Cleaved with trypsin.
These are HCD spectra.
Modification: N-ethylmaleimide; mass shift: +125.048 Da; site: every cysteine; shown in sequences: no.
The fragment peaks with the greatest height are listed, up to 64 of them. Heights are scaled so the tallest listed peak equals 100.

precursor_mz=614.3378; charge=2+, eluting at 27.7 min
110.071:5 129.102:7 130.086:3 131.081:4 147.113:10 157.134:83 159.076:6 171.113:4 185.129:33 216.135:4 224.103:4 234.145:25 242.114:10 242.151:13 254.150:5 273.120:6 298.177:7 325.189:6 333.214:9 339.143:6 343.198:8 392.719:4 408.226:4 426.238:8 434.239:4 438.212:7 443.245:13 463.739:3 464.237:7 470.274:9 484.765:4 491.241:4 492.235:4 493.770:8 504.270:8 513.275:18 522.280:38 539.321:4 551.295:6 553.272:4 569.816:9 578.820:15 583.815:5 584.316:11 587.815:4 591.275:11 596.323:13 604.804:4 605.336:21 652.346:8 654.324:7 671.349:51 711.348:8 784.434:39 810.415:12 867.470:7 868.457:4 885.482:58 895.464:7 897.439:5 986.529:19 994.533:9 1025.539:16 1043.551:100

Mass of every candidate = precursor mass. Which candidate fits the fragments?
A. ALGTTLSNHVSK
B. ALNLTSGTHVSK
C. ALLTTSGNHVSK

Final answer: A, ALGTTLSNHVSK. Matched b and y fragment ions: 20 for A, 10 for B and 11 for C.

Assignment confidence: 99%
Peak identities:
1043.551  y(10)
157.134  a(2)
885.482  y(8)
671.349  y(6)
784.434  y(7)
522.280  y(10)(2+)
185.129  b(2)
234.145  y(2)
605.336  precursor-H2O(2+)
986.529  y(9)
513.275  y(10)-H2O(2+)
1025.539  y(10)-H2O
578.820  y(11)(2+)
443.245  y(8)(2+)
242.151  b(3)
584.316  y(5)
147.113  y(1)
470.274  y(4)
569.816  y(11)-H2O(2+)
333.214  y(3)
994.533  b(10)
426.238  b(5)-H2O
493.770  y(9)(2+)
343.198  b(4)
654.324  y(6)-NH3
438.212  internal SNHV
129.102  y(1)-H2O
895.464  b(9)
867.470  y(8)-H2O
325.189  b(4)-H2O
339.143  internal SNH
159.076  internal GT
110.071  Imm-H
131.081  internal GT-CO
434.239  y(8)-H2O(2+)
171.113  internal LG
868.457  y(8)-NH3
216.135  y(2)-H2O
539.321  b(6)-H2O
484.765  y(9)-H2O(2+)
392.719  y(7)(2+)
130.086  y(1)-NH3